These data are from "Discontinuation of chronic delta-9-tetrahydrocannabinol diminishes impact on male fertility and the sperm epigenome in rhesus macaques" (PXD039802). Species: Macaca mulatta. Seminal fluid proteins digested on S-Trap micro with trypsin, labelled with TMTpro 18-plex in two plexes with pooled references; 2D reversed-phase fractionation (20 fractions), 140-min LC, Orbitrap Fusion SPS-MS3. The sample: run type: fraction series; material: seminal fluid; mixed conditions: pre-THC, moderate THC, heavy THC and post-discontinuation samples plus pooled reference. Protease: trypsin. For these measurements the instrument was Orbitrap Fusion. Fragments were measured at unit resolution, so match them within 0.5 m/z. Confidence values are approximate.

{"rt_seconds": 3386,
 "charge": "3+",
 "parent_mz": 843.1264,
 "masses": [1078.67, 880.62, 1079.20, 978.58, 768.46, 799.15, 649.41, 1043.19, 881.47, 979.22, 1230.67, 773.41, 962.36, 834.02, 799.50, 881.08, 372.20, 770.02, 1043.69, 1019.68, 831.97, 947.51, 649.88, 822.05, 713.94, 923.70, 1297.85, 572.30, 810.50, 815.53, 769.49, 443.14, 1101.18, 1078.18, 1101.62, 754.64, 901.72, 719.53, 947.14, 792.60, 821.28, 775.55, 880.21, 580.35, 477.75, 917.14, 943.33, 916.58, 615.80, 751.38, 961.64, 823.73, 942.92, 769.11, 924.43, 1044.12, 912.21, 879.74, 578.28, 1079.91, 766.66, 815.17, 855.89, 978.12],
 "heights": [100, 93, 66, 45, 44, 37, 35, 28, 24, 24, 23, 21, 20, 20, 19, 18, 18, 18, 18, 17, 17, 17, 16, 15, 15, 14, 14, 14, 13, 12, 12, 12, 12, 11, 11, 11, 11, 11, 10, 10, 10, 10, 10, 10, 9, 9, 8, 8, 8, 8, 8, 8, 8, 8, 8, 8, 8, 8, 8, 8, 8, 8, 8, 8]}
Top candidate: (+304.21)-AQAPAASAEEPK(+304.21)PVEAPAAN
Conf.: probable
Mods: a TMTpro tag on the N-terminus and a TMTpro tag on K12 | Molecular formula: C98[13C]14H181N25[15N]4O36 | Mass error: -0.1 ppm | Matched intensity: 42% | Cleavages seen: 7 of 19 | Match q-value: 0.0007 | Neutral mass: 2526.357 Da | Specificity: one end was not made by the enzyme
Fragment assignments:
372.20  y4
443.14  y5
572.30  y6
615.80  b10^2
649.41  y10^2
713.94  y11^2
751.38  y8-17
768.46  y8
880.62  b12^2
901.72  b7
978.58  b14^2
1043.19  b15^2
1078.67  b16^2
1101.62  b9
1230.67  b10
1297.85  y10